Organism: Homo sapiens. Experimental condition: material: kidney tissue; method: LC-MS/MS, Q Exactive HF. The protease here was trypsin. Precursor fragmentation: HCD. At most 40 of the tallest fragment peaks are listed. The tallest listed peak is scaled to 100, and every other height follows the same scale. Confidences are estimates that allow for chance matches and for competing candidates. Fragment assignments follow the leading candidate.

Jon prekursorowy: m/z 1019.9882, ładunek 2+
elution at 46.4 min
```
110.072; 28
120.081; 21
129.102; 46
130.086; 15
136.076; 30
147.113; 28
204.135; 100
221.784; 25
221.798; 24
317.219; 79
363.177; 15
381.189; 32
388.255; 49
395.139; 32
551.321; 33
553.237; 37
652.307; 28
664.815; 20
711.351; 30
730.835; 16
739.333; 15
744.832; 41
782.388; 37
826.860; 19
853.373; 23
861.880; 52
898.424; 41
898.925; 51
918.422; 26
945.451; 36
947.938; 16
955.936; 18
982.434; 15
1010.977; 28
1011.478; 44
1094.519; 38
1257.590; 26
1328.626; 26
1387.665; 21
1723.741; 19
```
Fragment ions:
mz,ion
204.135,y2
317.219,y3
861.880,b15^2+
898.925,y16^2+ isotope
388.255,y4
129.102,y1-H2O
1011.478,precursor-NH3^2+
898.424,y16^2+
744.832,b13^2+
1094.519,b10
782.388,y7
553.237,b5
945.451,y8
551.321,y5
395.139,int. YAC(+57.02)
381.189,b3
711.351,y6
136.076,Y immonium
652.307,b6
147.113,y1
1010.977,precursor-H2O^2+
110.072,H immonium
1328.626,b12
918.422,b16^2+
1257.590,b11
853.373,b8
1387.665,y12
664.815,b12^2+
955.936,y17^2+
130.086,y1-NH3
739.333,b7
363.177,b3-H2O
Best match: KDHGDVSNQLYAC(+57.02)YAIGK
Assignment confidence: 99%
PTMs: carbamidomethylation on C13
Calculated monoisotopic mass: 2037.9578 Da
Mass error: +2.0 ppm
Share of listed intensity explained: 88%
Protein match: V-type proton ATPase subunit B, kidney isoform (ATP6V1B1, P15313)
Precursor neutral mass: 2037.962 Da